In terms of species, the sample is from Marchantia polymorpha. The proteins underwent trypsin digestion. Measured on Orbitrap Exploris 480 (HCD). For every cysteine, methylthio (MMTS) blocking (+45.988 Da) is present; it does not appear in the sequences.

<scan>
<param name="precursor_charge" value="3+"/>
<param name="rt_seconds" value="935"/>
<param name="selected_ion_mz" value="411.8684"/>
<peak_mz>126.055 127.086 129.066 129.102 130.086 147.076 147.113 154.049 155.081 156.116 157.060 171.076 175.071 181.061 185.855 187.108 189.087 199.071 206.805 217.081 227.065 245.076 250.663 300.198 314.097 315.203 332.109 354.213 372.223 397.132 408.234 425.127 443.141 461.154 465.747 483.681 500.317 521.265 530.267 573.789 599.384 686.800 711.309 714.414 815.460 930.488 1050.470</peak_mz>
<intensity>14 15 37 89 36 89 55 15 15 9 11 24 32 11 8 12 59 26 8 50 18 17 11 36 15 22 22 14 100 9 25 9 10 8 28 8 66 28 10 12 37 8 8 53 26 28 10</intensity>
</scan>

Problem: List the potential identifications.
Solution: SSEDTDVKGPAK
ID confidence: very high

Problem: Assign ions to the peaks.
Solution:
- GP-CO internal, 127.086
- y1-H2O, 129.102
- y1-NH3, 130.086
- a2, 147.076
- y1, 147.113
- GP internal, 155.081
- b2-H2O, 157.060
- b2, 175.071
- SE-CO internal, 189.087
- SE-H2O internal, 199.071
- SE internal, 217.081
- ED-H2O internal, 227.065
- ED internal, 245.076
- y5++, 250.663
- y6++, 300.198
- SED-H2O internal, 314.097
- y3, 315.203
- SED internal, 332.109
- y4-H2O, 354.213
- y4, 372.223
- y8++, 408.234
- EDTD internal, 461.154
- y9++, 465.747
- y5, 500.317
- y10-H2O++, 521.265
- y10++, 530.267
- y11++, 573.789
- y6, 599.384
- y7, 714.414
- y8, 815.460
- y9, 930.488

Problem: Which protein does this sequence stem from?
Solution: tRNA ligase phosphodiesterase domain-containing protein (Mp_1g05970, A0AAF6AM02), residues 96 to 107; it is shared, with other genes numbering 1.